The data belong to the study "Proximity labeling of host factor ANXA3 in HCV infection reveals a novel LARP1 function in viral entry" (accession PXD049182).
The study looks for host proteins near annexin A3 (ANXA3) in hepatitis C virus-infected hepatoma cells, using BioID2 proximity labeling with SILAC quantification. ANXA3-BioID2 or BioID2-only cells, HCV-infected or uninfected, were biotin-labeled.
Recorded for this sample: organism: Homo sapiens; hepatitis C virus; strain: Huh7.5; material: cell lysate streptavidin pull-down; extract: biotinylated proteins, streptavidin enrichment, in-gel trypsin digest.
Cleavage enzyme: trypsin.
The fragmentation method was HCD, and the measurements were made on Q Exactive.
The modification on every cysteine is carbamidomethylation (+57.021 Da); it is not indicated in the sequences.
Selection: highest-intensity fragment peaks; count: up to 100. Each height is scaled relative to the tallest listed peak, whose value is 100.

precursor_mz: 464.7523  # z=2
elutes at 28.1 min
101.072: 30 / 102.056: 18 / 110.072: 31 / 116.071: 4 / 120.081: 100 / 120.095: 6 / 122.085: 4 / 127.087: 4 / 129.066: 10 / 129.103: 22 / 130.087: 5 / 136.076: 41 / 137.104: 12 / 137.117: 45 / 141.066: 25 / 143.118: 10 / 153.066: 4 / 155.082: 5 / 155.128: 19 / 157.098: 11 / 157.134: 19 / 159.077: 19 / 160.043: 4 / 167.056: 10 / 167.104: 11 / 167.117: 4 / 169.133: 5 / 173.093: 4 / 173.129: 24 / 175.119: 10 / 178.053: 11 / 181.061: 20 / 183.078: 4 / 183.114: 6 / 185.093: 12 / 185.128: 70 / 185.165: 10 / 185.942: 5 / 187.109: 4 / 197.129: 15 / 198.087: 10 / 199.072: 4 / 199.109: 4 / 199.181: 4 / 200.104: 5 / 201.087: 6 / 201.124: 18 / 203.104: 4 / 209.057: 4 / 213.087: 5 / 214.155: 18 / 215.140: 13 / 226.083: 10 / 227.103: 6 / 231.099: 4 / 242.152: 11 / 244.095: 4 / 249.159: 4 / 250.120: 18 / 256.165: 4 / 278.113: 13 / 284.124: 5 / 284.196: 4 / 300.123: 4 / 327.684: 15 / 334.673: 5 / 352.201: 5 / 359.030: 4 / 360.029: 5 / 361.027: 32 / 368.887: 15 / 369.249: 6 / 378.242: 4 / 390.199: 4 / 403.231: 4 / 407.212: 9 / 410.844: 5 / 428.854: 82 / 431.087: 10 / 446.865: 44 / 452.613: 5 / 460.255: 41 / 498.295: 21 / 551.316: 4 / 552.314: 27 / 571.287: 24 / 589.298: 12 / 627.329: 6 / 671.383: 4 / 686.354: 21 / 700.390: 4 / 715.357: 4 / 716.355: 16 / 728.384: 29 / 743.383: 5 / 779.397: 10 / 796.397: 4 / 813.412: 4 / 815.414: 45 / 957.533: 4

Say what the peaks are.
imm. E 102.056
y1-H2O 167.117
a2 173.129
b2-H2O 183.114
y1 185.128
b2 201.124
y3 369.249
y4 498.295
y5 627.329
y6 728.384
y7 815.414

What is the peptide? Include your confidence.
ISTEEAIR[+10.0083] [almost certain, 99%]

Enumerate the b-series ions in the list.
b2.

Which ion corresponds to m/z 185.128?
You are looking at y1 at m/z 185.128, which corresponds to the last residue (R), charge 1+.

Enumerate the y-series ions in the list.
y1, y3, y4, y5, y6 and y7.

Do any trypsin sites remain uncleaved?
None were missed.